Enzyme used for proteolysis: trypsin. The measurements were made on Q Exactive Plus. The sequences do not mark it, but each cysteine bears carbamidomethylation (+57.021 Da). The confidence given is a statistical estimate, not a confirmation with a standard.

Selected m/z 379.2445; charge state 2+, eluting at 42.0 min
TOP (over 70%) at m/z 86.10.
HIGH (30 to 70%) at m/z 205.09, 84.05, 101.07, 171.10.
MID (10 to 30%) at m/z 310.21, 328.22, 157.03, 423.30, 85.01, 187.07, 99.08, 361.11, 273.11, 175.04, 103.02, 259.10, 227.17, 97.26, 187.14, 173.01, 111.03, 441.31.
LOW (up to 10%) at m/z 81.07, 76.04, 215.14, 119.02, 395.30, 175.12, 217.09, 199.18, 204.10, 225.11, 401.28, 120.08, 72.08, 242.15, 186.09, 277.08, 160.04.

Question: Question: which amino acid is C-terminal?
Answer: It is glycine (G).

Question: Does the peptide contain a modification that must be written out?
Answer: No, none.

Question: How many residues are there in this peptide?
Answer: 7 residues.

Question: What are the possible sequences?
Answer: ILTILQG, probability 0.95

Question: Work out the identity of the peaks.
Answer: 86.10 immonium L/I; 84.05 immonium Q-NH3; 101.07 immonium Q; 310.21 b3-H2O; 328.22 b3; 423.30 b4-H2O; 187.07 y2-NH3; 227.17 b2; 441.31 b4; 76.04 y1; 199.18 a2; 204.10 y2; 186.09 y2-H2O

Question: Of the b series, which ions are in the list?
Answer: b2, b3 and b4.